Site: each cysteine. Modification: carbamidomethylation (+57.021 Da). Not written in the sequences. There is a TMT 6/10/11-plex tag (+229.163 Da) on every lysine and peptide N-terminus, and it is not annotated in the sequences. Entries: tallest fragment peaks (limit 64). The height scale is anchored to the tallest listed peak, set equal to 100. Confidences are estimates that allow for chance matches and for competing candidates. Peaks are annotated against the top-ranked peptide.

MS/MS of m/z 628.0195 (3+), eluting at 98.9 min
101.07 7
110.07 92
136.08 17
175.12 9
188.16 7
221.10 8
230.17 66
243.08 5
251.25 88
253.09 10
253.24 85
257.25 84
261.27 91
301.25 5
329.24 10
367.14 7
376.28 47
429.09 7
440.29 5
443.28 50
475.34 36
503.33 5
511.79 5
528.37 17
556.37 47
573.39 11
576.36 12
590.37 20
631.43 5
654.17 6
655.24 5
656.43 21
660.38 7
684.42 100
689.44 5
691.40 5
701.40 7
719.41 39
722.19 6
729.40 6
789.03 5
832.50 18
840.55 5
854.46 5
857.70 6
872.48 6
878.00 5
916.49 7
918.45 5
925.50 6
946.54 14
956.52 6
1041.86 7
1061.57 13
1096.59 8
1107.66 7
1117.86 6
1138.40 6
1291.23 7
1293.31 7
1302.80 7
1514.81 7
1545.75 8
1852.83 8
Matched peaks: 101.07 immonium Q, 110.07 immonium H, 230.17 whole tag, 253.09 int(HD), 301.25 a1, 329.24 b1, 367.14 int(HDN), 376.28 y1, 443.28 b2, 475.34 y2, 528.37 a3, 556.37 b3, 590.37 y3, 656.43 a4, 684.42 b4, 701.40 y4-H2O, 719.41 y4, 832.50 y5, 946.54 y6, 1061.57 y7
Peptide call: VNLQHDNLEDVK
How sure: 99%
Elemental formula: C76[13C]8H138N20[15N]2O26
Share of listed intensity explained: 50%
Bonds covered: 11 of 11
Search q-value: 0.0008
Neutral mass: 1881.037 Da
Order taken from the database: none

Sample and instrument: The sample was prepared from Mytilus galloprovincialis. The sample: run type: fraction series; material: gills; mixed conditions: control, solvent control (acetone) and TDCPP 10 µg/L at 7 and 28 days; extract: high pH reversed-phase peptide fraction; fraction: fraction 3. Proteolysis: trypsin. Source instrument: LTQ Orbitrap Elite.